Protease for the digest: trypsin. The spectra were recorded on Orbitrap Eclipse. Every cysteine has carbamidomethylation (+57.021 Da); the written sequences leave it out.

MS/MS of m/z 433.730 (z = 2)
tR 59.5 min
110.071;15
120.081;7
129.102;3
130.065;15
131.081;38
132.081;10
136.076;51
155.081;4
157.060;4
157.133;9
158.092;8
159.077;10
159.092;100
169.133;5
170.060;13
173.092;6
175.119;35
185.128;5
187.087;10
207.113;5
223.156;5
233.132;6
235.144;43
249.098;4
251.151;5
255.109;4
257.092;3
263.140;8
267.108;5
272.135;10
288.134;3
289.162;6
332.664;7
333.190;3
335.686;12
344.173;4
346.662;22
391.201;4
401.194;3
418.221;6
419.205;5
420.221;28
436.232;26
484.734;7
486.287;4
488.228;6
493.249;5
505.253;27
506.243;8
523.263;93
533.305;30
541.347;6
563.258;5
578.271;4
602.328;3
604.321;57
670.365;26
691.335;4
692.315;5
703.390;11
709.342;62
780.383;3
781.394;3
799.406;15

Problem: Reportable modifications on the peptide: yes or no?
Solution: Nope.

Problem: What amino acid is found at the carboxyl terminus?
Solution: R (arginine).

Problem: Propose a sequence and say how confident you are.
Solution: YVVSGWR (0.99)

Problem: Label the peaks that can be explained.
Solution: 175.119 -> y1+ | 418.221 -> y3+ | 505.253 -> y4+ | 604.321 -> y5+ | 703.390 -> y6+ | 263.140 -> b2+ | 158.092 -> y1-NH3+ | 344.173 -> y2-NH3+ | 401.194 -> y3-NH3+ | 488.228 -> y4-NH3+ | 235.144 -> a2+ | 136.076 -> imm Y | 159.092 -> imm W
Looks chimeric with: IAEWEHLSASR, 3+, precursor 433.55. Ions: 185.128 -> b2+ | 333.190 -> y3+ | 420.221 -> y4+ | 533.305 -> y5+ | 670.365 -> y6+ | 799.406 -> y7+